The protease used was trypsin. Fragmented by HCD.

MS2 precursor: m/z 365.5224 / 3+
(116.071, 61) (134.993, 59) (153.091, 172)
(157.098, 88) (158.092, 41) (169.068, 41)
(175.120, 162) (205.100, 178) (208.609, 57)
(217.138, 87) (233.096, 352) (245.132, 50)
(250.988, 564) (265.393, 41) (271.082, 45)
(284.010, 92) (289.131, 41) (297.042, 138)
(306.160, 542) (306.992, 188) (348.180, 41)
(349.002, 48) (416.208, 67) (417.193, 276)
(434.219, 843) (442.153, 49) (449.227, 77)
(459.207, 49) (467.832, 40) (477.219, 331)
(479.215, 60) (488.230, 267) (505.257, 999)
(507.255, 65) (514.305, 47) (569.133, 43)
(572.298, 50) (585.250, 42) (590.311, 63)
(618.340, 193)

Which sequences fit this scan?
TMMLLAQMR, 99%

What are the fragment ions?
158.092 -> y1-NH3; 175.120 -> y1; 205.100 -> a2; 217.138 -> internal ML-CO; 233.096 -> b2; 245.132 -> internal ML; 289.131 -> y2-NH3; 306.160 -> y2; 416.208 -> y3-H2O; 417.193 -> y3-NH3; 434.219 -> y3; 449.227 -> a4; 459.207 -> b4-H2O; 477.219 -> b4; 488.230 -> y4-NH3; 505.257 -> y4; 572.298 -> b5-H2O; 618.340 -> y5

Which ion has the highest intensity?
m/z 505.257 represents y4, namely the last 4 residues (AQMR), charge 1+.